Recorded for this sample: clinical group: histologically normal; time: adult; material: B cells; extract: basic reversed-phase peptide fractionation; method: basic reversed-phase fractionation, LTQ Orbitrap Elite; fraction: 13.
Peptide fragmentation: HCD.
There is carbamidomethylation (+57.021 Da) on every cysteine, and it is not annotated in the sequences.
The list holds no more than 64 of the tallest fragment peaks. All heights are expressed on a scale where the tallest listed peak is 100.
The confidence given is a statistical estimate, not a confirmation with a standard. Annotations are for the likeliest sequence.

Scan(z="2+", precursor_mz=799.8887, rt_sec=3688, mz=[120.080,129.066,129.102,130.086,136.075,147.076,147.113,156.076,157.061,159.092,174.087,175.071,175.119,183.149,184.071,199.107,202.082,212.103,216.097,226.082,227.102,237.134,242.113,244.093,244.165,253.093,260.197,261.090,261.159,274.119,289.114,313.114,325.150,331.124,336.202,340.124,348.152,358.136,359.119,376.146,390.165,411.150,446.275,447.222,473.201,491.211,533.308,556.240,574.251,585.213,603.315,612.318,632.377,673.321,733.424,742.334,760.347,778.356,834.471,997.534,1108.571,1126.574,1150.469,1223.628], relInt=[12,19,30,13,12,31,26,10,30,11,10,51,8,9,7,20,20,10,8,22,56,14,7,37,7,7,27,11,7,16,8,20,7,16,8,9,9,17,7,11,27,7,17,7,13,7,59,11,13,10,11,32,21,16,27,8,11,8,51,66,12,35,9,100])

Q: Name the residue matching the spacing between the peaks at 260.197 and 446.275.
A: The interval measures 186.078 and matches tryptophan (W), residue mass 186.079.

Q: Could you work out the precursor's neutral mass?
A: The expression (m/z − 1.00728) × 2 evaluates to 1597.763 Da.

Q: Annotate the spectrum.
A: y10 1223.628, y8 997.534, y4 533.308, int. PE 227.102, y7 834.471, b2 175.071, b3-H2O 244.093, y9 1126.574, y10 2+ 612.318, a2 147.076, b2-H2O 157.061, y1-H2O 129.102, y2 260.197, int. PEY 390.165, y6 733.424, y1 147.113, y5 632.377, int. SN 202.082, int. PE-CO 199.107, b4-H2O 358.136, y3 446.275, int. SW 274.119, y1-NH3 130.086, b5 473.201, y9-H2O 1108.571, immonium Y 136.075, immonium W 159.092, y10-H2O 2+ 603.315, b4 376.146, int. SN-CO 174.087, b6-NH3 585.213, int. NP 212.103, a4 348.152, int. SSN 289.114, int. PEYT 491.211, int. SN-H2O 184.071, b4-NH3 359.119

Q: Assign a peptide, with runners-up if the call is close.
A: {"SSSNPEYTTVSWLK": "secure"}

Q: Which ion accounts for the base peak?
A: The peak at m/z 1223.628 is y10: the last 10 residues (PEYTTVSWLK), charge 1+.